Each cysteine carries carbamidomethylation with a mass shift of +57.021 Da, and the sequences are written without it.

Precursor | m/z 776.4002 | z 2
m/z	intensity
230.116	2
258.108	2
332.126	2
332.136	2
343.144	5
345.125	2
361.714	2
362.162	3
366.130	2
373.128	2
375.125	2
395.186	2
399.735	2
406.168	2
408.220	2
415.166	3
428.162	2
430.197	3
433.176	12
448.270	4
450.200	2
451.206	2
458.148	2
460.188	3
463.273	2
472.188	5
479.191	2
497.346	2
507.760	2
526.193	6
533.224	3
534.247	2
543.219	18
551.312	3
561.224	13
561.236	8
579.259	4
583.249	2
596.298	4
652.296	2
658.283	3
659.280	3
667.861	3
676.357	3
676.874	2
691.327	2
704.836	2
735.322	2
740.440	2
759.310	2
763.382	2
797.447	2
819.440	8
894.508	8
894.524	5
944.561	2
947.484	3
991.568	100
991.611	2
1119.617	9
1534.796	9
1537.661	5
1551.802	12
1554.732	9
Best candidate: AEMTQPPGPLNGLAR [0.99]
Modified residues: none | Molecular formula: C66H110N20O21S | Monoisotopic mass: 1550.7875 Da | Mass error: -1.1 ppm | Explained intensity: 49%
Annotation:
332.126	b3
415.166	b4-H2O
433.176	b4
543.219	b5-H2O
561.236	b5
658.283	b6
676.357	y13 2+
740.440	y7
797.447	y8
894.508	y9
991.568	y10
1119.617	y11

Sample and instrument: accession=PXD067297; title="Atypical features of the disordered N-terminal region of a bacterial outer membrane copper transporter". Sample: Caulobacter vibrioides NA1000. Conditions of this sample: strain: NA1000; medium: PYE. Digestion was done with trypsin. Instrument | timsTOF Pro.